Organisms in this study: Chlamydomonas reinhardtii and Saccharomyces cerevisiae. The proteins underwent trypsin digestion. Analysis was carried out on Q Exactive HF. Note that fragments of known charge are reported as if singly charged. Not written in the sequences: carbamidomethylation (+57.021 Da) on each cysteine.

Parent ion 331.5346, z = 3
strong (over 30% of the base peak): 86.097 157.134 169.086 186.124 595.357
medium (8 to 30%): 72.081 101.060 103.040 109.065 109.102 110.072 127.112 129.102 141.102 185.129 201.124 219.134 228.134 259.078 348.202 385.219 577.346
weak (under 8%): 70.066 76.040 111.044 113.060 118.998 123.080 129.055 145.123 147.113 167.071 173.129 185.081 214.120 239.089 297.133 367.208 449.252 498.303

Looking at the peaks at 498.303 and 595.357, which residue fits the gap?
Here the gap is 97.054, a match for proline (P) with its residue mass of 97.053.

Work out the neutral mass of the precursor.
Neutral mass = 3 × (m/z − 1.00728) = 991.582 Da.

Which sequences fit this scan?
* ALNVPLHTK 99%

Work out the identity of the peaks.
147.113: y1, 385.219: y3, 498.303: y4, 595.357: y5, 185.129: b2, 129.102: y1-H2O, 367.208: y3-H2O, 577.346: y5-H2O, 157.134: a2, 186.124: internal-NV-CO, 214.120: internal-NV, 228.134: internal-LN, 348.202: internal-PLH, 449.252: internal-PLHT, 70.066: Imm-P, 72.081: Imm-V, 86.097: Imm-L/I, 110.072: Imm-H